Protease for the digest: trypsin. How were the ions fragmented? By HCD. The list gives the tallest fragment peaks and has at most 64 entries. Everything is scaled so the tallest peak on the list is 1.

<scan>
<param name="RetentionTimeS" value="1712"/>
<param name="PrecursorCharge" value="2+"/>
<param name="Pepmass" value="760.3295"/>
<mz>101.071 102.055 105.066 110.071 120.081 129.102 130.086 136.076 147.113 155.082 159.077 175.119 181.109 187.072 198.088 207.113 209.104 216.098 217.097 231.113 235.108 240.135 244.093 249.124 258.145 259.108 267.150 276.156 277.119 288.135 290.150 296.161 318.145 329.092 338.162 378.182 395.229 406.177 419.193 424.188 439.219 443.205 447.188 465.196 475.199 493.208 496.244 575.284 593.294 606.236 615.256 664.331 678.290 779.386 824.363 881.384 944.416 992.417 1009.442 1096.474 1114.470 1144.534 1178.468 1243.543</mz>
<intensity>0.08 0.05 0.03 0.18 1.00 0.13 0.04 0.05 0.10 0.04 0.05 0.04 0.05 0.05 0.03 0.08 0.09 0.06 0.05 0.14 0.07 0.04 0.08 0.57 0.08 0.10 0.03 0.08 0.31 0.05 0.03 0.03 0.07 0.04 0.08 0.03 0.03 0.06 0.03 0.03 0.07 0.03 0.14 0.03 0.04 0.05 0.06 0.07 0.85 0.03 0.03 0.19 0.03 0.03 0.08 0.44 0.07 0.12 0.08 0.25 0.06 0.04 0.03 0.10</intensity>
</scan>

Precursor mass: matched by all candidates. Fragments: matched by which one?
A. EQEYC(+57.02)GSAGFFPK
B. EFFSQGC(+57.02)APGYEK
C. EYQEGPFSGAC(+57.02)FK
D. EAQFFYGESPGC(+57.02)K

EFFSQGC(+57.02)APGYEK (B).

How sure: very high
Ion assignments:
101.071 → immonium Q
102.055 → a1
120.081 → immonium F
129.102 → y1-H2O
130.086 → y1-NH3
136.076 → immonium Y
147.113 → y1
155.082 → int(PG)
198.088 → int(SQ-H2O)
207.113 → int(FS-CO)
216.098 → int(SQ)
217.097 → int(FS-H2O)
235.108 → int(FS)
249.124 → a2
258.145 → y2-H2O
259.108 → b2-H2O
276.156 → y2
277.119 → b2
318.145 → int(PGY)
406.177 → b3-H2O
424.188 → b3
439.219 → y3
447.188 → int(PGYE)
493.208 → b4-H2O
496.244 → y4
575.284 → y5-H2O
593.294 → y5
664.331 → y6
678.290 → b6-H2O
824.363 → y7
881.384 → y8
992.417 → y9-NH3
1009.442 → y9
1096.474 → y10
1243.543 → y11